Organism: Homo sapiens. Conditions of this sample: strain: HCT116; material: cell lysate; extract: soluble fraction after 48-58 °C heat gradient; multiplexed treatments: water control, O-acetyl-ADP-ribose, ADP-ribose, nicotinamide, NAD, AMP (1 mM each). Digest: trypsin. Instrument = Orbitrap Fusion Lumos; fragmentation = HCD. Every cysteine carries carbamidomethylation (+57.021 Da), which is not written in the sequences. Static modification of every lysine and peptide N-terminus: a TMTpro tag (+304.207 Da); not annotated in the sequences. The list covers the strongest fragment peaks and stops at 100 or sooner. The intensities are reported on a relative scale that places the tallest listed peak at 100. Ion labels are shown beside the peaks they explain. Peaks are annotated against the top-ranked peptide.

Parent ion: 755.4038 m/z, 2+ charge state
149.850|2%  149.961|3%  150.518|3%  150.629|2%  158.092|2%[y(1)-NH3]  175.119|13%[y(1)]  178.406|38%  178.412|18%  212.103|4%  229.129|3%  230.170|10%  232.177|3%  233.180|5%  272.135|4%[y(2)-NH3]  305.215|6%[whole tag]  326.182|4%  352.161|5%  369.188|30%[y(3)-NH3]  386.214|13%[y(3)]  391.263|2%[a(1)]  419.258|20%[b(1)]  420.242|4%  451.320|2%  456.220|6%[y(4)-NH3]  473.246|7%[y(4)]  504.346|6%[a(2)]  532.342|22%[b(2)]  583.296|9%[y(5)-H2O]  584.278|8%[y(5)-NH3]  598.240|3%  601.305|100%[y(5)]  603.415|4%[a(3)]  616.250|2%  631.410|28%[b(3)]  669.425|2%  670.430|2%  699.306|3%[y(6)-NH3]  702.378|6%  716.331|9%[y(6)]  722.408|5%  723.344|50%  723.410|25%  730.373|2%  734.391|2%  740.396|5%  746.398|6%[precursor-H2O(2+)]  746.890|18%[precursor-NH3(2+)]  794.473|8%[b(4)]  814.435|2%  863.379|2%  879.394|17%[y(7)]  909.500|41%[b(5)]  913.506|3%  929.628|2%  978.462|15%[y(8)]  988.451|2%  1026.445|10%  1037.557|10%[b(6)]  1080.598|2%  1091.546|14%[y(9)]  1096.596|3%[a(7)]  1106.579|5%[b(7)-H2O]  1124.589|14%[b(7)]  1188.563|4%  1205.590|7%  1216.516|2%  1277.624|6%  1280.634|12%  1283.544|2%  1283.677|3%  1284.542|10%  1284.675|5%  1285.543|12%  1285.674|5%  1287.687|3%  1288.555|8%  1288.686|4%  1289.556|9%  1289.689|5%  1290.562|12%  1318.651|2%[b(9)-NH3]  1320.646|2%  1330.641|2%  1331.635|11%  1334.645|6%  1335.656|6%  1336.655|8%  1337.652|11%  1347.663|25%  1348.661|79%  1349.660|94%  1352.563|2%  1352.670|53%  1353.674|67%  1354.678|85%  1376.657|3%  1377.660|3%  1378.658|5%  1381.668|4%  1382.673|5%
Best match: NLVYDQSPNR
Assignment confidence: 99%
PTMs: only the fixed ones; Molecular formula: C59[13C]7H105N17[15N]2O21; Calculated mass: 1508.7908 Da; Bond coverage: 8 of 9; Species: Homo sapiens; Neutral mass: 1508.793 Da; Residues the ladder does not order: P8-N9